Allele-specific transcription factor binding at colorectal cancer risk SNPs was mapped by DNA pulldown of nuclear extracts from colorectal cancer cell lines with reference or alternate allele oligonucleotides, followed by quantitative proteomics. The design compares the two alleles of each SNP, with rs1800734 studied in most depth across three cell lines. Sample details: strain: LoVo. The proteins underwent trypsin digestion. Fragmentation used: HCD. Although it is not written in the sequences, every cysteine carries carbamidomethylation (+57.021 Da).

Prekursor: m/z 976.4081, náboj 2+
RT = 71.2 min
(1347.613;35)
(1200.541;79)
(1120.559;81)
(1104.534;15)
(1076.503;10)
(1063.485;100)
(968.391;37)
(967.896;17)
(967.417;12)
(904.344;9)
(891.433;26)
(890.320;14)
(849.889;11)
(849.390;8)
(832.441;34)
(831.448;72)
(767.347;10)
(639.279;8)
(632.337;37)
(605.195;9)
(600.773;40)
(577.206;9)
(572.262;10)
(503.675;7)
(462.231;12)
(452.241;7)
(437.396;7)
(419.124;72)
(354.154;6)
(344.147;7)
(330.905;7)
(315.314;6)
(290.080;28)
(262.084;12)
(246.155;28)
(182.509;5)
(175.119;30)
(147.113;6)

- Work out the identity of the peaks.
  {"y10+": 1063.485, "y11+": 1200.541, "b3+": 419.124, "y11++": 600.773, "precursor-NH3++ isotope": 968.391, "y6+": 632.337, "y12+": 1347.613, "y1+": 175.119, "y2+": 246.155, "b2+": 290.080, "y8+": 891.433, "precursor-NH3++": 967.896, "a2+": 262.084, "y4+": 462.231, "y13++": 767.347, "a4+": 577.206, "b4+": 605.195}

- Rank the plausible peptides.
  1. CEEWFHGDCVGISEAR, probability 99%